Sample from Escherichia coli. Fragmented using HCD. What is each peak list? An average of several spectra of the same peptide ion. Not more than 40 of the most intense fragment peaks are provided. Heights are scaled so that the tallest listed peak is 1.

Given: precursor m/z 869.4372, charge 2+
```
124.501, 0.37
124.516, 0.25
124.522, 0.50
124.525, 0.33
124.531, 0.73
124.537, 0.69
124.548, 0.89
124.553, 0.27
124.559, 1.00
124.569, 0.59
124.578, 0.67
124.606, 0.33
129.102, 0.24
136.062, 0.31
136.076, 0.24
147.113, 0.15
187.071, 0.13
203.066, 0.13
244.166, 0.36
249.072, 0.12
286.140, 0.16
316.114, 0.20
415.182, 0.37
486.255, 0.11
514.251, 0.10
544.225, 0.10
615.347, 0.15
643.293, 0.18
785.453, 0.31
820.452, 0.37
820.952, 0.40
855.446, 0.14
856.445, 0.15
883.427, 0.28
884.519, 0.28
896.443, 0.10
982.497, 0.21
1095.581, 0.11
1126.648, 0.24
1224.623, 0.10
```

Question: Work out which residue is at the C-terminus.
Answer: Lysine (K)

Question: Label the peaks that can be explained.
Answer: y1 147.11; y7 883.43; y8 982.50; y9 1095.58; y10 1224.62; b3 286.14; b4 415.18; b5 514.25; b6 643.29; b8 855.45; y5-H3PO4 615.35; y7-H3PO4 785.45; y8-H3PO4 884.52; y10-H3PO4 1126.65; a2 129.10; a5 486.26; parent-H3PO4^2 820.45; internal-GEE 316.11; parent-H3PO4^2 M+1 820.95; b8 M+1 856.45

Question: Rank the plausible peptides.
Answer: VGEEVEIVGIKET(+79.97)QK
Confidence: 0.99
Other contenders: none found

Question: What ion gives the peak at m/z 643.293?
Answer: The peak at m/z 643.293 belongs to b6, i.e. the first 6 residues (VGEEVE), charge 1+.

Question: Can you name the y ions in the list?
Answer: y1, y7, y8, y9 and y10.

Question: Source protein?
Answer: Elongation factor Tu 2 (tufB, P0CE48), residues 239 to 253 (other genes whose proteins hold it: 1).